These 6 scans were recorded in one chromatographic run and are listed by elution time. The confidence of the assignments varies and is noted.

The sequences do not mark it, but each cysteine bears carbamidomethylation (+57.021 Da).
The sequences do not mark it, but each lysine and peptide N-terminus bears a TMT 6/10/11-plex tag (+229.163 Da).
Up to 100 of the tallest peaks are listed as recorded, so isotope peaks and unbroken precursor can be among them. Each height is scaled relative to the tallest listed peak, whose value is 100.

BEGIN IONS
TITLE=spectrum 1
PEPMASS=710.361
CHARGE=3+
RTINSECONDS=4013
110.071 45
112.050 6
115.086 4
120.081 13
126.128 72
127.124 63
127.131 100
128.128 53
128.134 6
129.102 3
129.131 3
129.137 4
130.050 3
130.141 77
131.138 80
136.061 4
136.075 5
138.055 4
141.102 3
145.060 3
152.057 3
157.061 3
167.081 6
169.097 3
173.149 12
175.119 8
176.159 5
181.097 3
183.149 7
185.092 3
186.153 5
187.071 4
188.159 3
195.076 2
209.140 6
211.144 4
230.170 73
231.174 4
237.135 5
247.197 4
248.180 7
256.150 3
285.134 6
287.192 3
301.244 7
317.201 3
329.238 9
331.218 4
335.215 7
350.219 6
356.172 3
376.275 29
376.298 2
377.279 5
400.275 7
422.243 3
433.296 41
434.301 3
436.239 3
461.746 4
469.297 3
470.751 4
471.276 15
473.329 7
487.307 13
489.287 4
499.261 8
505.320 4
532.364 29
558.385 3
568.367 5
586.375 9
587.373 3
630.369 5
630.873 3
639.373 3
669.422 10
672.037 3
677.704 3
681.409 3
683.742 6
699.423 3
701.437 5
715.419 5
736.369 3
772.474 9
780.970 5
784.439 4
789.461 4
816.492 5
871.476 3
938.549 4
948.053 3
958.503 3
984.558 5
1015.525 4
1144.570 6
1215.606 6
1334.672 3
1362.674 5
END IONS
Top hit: VASVES(+79.97)SSGEAFHVGK
How sure: 75%
Other candidates: VASVESS(+79.97)SGEAFHVGK - 15%; VASVESSS(+79.97)GEAFHVGK - 5%
Taxon: Bos taurus
Annotation, assuming the first: 110.071: immonium H, 120.081: immonium F, 126.128: reporter, 127.124: reporter, 127.131: reporter, 128.128: reporter, 128.134: reporter, 129.131: reporter, 129.137: reporter, 130.141: reporter, 131.138: reporter, 145.060: SG internal, 187.071: GE internal, 209.140: HV-CO internal, 230.170: cleaved tag, 231.174: cleaved tag isotope, 237.135: HV internal, 285.134: FH internal, 301.244: a1, 329.238: b1, 335.215: y4++, 356.172: AFH internal, 376.275: y1, 377.279: y1 isotope, 400.275: b2, 433.296: y2, 434.301: y2 isotope, 469.297: b3-H2O, 487.307: b3, 532.364: y3, 568.367: b4-H2O, 586.375: b4, 669.422: y4, 677.704: parent-H3PO4+++, 715.419: b5, 784.439: b6-H3PO4, 816.492: y5, 871.476: b7-H3PO4, 958.503: b8-H3PO4, 1015.525: b9-H3PO4, 1144.570: b10-H3PO4, 1215.606: b11-H3PO4, 1362.674: b12-H3PO4

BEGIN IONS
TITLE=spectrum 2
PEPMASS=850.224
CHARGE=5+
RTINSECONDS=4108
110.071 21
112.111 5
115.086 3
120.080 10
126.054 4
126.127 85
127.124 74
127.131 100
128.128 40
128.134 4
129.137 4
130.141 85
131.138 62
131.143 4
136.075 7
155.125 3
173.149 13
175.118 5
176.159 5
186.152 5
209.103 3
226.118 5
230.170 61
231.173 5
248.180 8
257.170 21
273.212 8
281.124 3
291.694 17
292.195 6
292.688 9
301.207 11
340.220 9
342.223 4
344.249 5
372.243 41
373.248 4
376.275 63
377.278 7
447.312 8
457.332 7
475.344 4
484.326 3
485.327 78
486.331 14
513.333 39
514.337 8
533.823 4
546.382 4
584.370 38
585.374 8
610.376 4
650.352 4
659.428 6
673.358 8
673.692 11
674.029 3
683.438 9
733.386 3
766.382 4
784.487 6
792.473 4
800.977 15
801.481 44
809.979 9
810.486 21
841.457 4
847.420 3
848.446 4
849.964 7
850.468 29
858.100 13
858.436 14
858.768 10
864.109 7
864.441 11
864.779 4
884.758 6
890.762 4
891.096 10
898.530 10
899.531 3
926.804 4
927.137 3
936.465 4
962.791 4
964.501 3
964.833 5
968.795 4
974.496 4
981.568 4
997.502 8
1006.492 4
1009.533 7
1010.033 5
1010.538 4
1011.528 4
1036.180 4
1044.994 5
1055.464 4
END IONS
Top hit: AAIPPPVYEEQDRPRS(+79.97)PTGPSNSFLANM(+15.99)GGTVAHK at M+1
How sure: 70%
Annotation: 110.071: immonium H, 120.080: immonium F, 126.127: reporter, 127.124: reporter, 127.131: reporter, 128.128: reporter, 128.134: reporter, 129.137: reporter, 130.141: reporter, 131.138: reporter, 131.143: reporter, 136.075: immonium Y, 209.103: AH internal, 230.170: cleaved tag, 231.173: cleaved tag isotope, 257.170: y2++, 273.212: a1, 292.688: y3++, 301.207: b1, 342.223: y4++, 344.249: a2, 372.243: b2, 373.248: b2 isotope, 376.275: y1, 377.278: y1 isotope, 457.332: a3, 485.327: b3, 486.331: b3 isotope, 513.333: y2, 514.337: y2 isotope, 584.370: y3, 585.374: y3 isotope, 650.352: b15+++, 683.438: y4, 784.487: y5, 848.446: b13++, 898.530: y7, 899.531: y7 isotope, 981.568: y8-CH4SO, 1009.533: b16-H3PO4++, 1010.033: b16-H3PO4++ isotope, 1010.538: b16-H3PO4++ 2nd isotope

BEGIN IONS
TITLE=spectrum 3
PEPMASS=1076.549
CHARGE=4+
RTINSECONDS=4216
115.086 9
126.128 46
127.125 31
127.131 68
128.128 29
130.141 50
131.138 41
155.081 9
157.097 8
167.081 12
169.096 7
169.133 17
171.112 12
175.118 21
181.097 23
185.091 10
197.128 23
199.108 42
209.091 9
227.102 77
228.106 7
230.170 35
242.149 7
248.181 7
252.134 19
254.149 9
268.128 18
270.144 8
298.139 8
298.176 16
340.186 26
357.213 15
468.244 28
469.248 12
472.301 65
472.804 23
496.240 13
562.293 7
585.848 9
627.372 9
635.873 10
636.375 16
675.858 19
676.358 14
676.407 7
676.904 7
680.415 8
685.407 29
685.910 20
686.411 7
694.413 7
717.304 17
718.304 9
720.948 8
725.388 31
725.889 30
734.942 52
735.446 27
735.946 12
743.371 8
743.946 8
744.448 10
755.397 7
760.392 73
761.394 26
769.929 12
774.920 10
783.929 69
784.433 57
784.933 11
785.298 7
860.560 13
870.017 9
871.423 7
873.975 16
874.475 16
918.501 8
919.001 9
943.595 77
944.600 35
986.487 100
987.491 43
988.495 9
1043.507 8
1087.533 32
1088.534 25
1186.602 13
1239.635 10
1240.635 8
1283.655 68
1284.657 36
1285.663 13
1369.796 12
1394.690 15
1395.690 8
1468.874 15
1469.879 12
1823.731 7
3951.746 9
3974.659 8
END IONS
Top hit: SSVKT(+79.97)PETVVPTAPELQPSTSTDQPVTPEPTSQATR at M+1
How sure: 90%
Chemical formula: C176[13C]8H304N45[15N]2O68P | Taxon: Homo sapiens
Annotation: 126.128: reporter, 127.125: reporter, 127.131: reporter, 128.128: reporter, 130.141: reporter, 131.138: reporter, 157.097: PS-CO internal, 167.081: PS-H2O internal, 169.096: AP internal, 169.133: VP-CO internal, 171.112: PT-CO internal, 175.118: y1, 181.097: PT-H2O internal, 185.091: PS internal, 197.128: VP internal, 199.108: PT internal, 209.091: PE-H2O internal, 227.102: PE internal, 228.106: PE internal isotope, 230.170: cleaved tag, 242.149: LQ internal, 252.134: PTA-H2O internal, 270.144: PTA internal, 298.139: APE internal, 298.176: VPT internal, 340.186: PEL internal, 468.244: PELQ internal, 469.248: PELQ internal isotope, 472.301: b5-H3PO4++, 472.804: b5-H3PO4++ isotope, 496.240: PTAPE internal, 562.293: y5, 635.873: b8-H3PO4++, 636.375: b8-H3PO4++ isotope, 675.858: b8-H2O++, 676.358: b8-H2O++ isotope, 685.407: b9-H3PO4++, 685.910: b9-H3PO4++ isotope, 686.411: b9-H3PO4++ 2nd isotope, 725.388: b9-H2O++, 725.889: b9-H2O++ isotope, 734.942: b10-H3PO4++, 735.446: b10-H3PO4++ isotope, 735.946: b10-H3PO4++ 2nd isotope, 743.371: y7-NH3, 760.392: y7, 761.394: y7 isotope, 774.920: b10-H2O++, 783.929: b10++, 784.433: b10++ isotope, 784.933: b10++ 2nd isotope, 860.560: b4, 871.423: y8-H2O, 873.975: b12-H2O++, 874.475: b12-H2O++ isotope, 918.501: b13++, 919.001: b13++ isotope, 943.595: b5-H3PO4, 944.600: b5-H3PO4 isotope, 986.487: y9, 987.491: y9 isotope, 988.495: y9 2nd isotope, 1087.533: y10, 1088.534: y10 isotope, 1186.602: y11, 1283.655: y12, 1284.657: y12 isotope, 1285.663: y12 2nd isotope, 1369.796: b9-H3PO4, 1394.690: y13-NH3, 1395.690: y13-NH3 isotope, 1468.874: b10-H3PO4, 1469.879: b10-H3PO4 isotope

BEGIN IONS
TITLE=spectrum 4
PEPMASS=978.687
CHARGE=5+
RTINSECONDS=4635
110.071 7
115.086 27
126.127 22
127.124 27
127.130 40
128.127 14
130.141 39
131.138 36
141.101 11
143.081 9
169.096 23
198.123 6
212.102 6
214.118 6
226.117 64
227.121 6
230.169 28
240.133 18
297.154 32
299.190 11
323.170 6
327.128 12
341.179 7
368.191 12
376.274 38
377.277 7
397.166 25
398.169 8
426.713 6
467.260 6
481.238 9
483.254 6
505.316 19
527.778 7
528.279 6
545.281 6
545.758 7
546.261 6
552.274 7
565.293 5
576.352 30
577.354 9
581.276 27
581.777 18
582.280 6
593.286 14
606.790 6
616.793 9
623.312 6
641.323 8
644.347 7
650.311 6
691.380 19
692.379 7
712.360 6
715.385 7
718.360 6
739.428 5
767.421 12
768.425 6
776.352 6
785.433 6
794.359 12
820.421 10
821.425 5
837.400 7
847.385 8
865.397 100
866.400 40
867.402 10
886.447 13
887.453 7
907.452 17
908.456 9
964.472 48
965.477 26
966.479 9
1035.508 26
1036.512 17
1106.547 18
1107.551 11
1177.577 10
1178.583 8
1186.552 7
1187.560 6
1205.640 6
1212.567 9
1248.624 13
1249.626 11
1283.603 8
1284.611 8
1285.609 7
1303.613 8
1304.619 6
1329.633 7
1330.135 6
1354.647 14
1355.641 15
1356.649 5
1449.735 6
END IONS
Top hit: S(+79.97)RT(+79.97)VAATNMNEESSRSHAVFNIIITQTLYDLQSGNSGEK at M+2
How sure: 55%
Annotation: 110.071: immonium H, 126.127: reporter, 127.124: reporter, 127.130: reporter, 128.127: reporter, 130.141: reporter, 131.138: reporter, 230.169: cleaved tag, 368.191: b4-H3PO4++, 376.274: y1, 377.277: y1 isotope, 397.166: b1, 398.169: b1 isotope, 505.316: y2, 623.312: y10-H2O++, 820.421: y6, 821.425: y6 isotope, 907.452: y7, 908.456: y7 isotope, 1035.508: y8, 1036.512: y8 isotope

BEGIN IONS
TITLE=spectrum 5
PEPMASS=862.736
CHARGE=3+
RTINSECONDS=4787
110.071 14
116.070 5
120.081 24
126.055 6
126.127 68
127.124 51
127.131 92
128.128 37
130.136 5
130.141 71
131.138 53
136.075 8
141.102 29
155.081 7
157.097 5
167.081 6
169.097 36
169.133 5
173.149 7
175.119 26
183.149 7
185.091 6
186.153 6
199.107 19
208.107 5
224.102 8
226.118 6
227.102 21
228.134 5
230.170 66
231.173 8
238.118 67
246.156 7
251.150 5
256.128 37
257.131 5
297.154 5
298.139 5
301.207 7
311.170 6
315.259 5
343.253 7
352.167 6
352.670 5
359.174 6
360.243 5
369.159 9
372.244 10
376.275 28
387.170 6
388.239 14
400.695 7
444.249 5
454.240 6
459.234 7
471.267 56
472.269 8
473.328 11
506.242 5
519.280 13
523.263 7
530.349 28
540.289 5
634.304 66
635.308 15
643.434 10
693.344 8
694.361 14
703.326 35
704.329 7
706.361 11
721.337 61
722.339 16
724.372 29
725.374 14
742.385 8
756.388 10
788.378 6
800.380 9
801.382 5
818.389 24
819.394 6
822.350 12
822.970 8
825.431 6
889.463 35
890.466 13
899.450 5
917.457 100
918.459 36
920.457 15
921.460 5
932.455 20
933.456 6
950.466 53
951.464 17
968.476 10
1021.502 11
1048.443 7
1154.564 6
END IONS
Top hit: SAMDSPVPASM(+15.99)FAPEPSS(+79.97)PGAAR at M+1
How sure: 90%
Chemical formula: C104[13C]4H171N27[15N]O39PS2 | Taxon: Homo sapiens
Annotation: 120.081: immonium F, 126.127: reporter, 127.124: reporter, 127.131: reporter, 128.128: reporter, 130.136: reporter, 130.141: reporter, 131.138: reporter, 141.102: PA-CO internal, 155.081: PG internal, 157.097: SP-CO internal, 167.081: SP-H2O internal, 169.097: PA internal, 175.119: y1, 185.091: SP internal, 199.107: PE-CO internal, 226.118: PGA internal, 227.102: PE internal, 230.170: cleaved tag, 231.173: cleaved tag isotope, 238.118: PAS-H2O internal, 246.156: y2, 256.128: PAS internal, 257.131: PAS internal isotope, 297.154: PGAA internal, 298.139: APE internal, 360.243: a2, 388.239: b2, 454.240: y5-NH3, 471.267: y5, 472.269: y5 isotope, 519.280: b3, 540.289: y6-H3PO4, 634.304: b4, 635.308: b4 isotope, 693.344: a5, 703.326: b5-H2O, 704.329: b5-H2O isotope, 721.337: b5, 722.339: b5 isotope, 724.372: y8-H3PO4, 725.374: y8-H3PO4 isotope, 800.380: b6-H2O, 801.382: b6-H2O isotope, 818.389: b6, 819.394: b6 isotope, 822.350: y8, 889.463: a7, 890.466: a7 isotope, 899.450: b7-H2O, 917.457: b7, 918.459: b7 isotope, 950.466: y10-H3PO4, 951.464: y10-H3PO4 isotope, 1021.502: y11-H3PO4, 1048.443: y10, 1154.564: b10-H2O

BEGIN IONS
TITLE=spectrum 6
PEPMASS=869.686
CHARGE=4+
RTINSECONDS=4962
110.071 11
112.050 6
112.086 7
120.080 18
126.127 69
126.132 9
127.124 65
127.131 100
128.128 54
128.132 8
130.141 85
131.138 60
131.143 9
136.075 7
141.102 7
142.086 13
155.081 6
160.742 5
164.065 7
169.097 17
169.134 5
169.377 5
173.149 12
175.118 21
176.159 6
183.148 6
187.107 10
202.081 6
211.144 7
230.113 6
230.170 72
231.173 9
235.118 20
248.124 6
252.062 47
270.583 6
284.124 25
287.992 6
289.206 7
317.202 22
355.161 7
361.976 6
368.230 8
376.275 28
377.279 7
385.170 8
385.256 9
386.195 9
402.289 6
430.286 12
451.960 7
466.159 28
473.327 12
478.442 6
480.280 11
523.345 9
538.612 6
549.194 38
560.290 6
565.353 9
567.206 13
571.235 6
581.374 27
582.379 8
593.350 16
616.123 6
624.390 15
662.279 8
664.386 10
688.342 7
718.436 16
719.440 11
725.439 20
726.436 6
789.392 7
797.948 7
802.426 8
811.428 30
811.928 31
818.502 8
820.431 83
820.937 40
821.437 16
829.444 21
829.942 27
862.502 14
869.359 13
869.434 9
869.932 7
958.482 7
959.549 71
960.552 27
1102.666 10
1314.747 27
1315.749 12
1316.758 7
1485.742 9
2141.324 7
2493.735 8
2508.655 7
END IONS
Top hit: SS(+79.97)SSQTLTQFDSNIAPADPDTAIVHPVPIR at M+2
How sure: 45%
Other candidates: SSS(+79.97)SQTLTQFDSNIAPADPDTAIVHPVPIR at M+2 - 30%; SSSS(+79.97)QTLTQFDSNIAPADPDTAIVHPVPIR at M+2 - 5%
Annotation, assuming the first: 110.071: immonium H, 112.086: immonium R-NH3, 120.080: immonium F, 126.127: reporter, 126.132: reporter, 127.124: reporter, 127.131: reporter, 128.128: reporter, 128.132: reporter, 130.141: reporter, 131.138: reporter, 131.143: reporter, 175.118: y1, 230.170: cleaved tag, 231.173: cleaved tag isotope, 289.206: a1, 317.202: b1, 368.230: y10+++, 385.256: y3, 560.290: b4-H3PO4, 571.235: b3, 581.374: y5, 582.379: y5 isotope, 688.342: b5-H3PO4, 718.436: y6, 719.440: y6 isotope, 789.392: b6-H3PO4, 1102.666: y10, 1314.747: y12, 1315.749: y12 isotope, 1316.758: y12 2nd isotope

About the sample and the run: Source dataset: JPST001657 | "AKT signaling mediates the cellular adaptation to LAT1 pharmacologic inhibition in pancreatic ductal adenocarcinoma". The material is from Homo sapiens. Peptides were generated by digestion with trypsin. Tandem mass spectra were obtained on Q Exactive.